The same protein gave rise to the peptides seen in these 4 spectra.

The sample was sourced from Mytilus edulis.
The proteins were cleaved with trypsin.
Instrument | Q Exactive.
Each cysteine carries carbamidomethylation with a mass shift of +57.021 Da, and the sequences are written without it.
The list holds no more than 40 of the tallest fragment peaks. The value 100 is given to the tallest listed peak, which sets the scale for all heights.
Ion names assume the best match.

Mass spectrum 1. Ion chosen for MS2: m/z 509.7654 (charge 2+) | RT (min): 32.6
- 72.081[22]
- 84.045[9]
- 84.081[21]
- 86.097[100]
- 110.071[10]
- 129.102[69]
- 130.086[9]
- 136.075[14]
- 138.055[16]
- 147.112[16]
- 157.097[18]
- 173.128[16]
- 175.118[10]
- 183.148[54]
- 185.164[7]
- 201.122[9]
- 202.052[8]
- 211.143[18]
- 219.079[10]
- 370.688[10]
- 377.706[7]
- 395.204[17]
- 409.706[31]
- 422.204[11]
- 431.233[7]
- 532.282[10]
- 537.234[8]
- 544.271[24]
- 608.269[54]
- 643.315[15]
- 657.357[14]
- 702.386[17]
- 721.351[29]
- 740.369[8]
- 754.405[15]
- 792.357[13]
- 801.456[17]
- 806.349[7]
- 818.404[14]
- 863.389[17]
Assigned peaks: 147.112 y1 +K, 422.204 y3 +M(+15.99)Q, 537.234 y4 +D, 608.269 y5 +A, 721.351 y6 +I, 818.404 y7 +P, 409.706 y7++, 201.122 b2 +LS, 129.102 y1-H2O, 130.086 y1-NH3, 544.271 y5-CH4SO, 657.357 y6-CH4SO, 754.405 y7-CH4SO, 377.706 y7-CH4SO++, 173.128 a2, 84.045 immonium Q-NH3, 84.081 immonium K-NH3, 86.097 immonium L/I
Rank 1: LSPIADM(+15.99)QK, probability 0.99

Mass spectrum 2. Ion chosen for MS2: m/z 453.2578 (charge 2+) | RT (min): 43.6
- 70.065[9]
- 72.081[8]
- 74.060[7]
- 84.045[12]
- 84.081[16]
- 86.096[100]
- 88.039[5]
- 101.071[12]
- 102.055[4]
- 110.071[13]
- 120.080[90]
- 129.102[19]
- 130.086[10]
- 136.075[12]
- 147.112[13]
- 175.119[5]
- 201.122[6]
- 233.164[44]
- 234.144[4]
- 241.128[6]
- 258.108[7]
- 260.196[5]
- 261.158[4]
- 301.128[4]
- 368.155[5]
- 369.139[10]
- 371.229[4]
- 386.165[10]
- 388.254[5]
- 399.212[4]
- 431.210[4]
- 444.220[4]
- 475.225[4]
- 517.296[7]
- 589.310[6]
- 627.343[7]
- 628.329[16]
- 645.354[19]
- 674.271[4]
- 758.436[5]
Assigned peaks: 147.112 y1 +K, 260.196 y2 +I, 388.254 y3 +Q, 517.296 y4 +E, 645.354 y5 +Q, 758.436 y6 +I, 261.158 b2 +FI, 129.102 y1-H2O, 130.086 y1-NH3, 371.229 y3-NH3, 627.343 y5-H2O, 628.329 y5-NH3, 233.164 a2, 258.108 int QE, 368.155 int QEQ-H2O, 386.165 int QEQ, 84.045 immonium E-H2O, 84.081 immonium K-NH3, 86.096 immonium L/I, 101.071 immonium Q, 102.055 immonium E, 120.080 immonium F
Rank 1: FIQEQIK, probability 0.99

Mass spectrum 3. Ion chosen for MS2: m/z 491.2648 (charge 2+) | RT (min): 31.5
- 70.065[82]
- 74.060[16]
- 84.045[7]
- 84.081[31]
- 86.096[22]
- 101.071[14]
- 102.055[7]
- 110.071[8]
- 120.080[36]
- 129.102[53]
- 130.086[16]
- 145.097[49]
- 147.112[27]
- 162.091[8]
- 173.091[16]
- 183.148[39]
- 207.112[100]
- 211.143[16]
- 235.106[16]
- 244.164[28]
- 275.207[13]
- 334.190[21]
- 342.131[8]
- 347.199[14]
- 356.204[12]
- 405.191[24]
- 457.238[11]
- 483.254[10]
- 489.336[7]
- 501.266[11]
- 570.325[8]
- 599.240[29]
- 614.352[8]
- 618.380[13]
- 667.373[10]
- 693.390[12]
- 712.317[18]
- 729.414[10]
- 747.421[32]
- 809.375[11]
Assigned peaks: 147.112 y1 +K, 275.207 y2 +K, 489.336 y4 +TL, 618.380 y5 +E, 747.421 y6 +E, 235.106 b2 +SF, 129.102 y1-H2O, 130.086 y1-NH3, 729.414 y6-H2O, 207.112 a2, 74.060 immonium T, 84.045 immonium E-H2O, 84.081 immonium K-NH3, 86.096 immonium L/I, 102.055 immonium E, 120.080 immonium F
Rank 1: SFEETLKK, probability 0.99

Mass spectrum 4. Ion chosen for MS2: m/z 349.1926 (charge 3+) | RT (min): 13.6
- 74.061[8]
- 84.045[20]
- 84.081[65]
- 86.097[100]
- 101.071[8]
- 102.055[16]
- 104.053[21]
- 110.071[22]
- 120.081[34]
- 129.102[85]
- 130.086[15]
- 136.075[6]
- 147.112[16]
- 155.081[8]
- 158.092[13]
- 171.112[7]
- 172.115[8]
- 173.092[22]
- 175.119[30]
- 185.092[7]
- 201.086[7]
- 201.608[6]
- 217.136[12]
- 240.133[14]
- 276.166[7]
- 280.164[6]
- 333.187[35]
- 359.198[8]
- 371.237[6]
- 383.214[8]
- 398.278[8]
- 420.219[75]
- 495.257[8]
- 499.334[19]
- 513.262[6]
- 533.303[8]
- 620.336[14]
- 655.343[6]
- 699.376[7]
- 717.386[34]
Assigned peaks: 175.119 y1 +R, 276.166 y2 +T, 333.187 y3 +G, 420.219 y4 +S, 533.303 y5 +L, 620.336 y6 +S, 717.386 y7 +P, 359.198 y7++, 201.086 b2 +AE, 513.262 b5 +KPS, 158.092 y1-NH3, 201.608 y4-H2O++, 699.376 y7-H2O, 495.257 b5-H2O, 173.092 a2, 185.092 int PS, 74.061 immonium T, 84.045 immonium E-H2O, 84.081 immonium K-NH3, 86.097 immonium L/I, 102.055 immonium E
Rank 1: AEKPSLSGTR, probability 0.99

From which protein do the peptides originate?
5MP1/2-like HEAT domain-containing protein (MEDL_25034, A0A8S3RS40).

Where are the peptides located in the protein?
AEKPSLSGTR (5-14), SFEETLKK (131-138), LSPIADMQK (242-250), FIQEQIK (281-287).

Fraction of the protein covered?
They cover 11% of the protein, 34 of its 313 residues.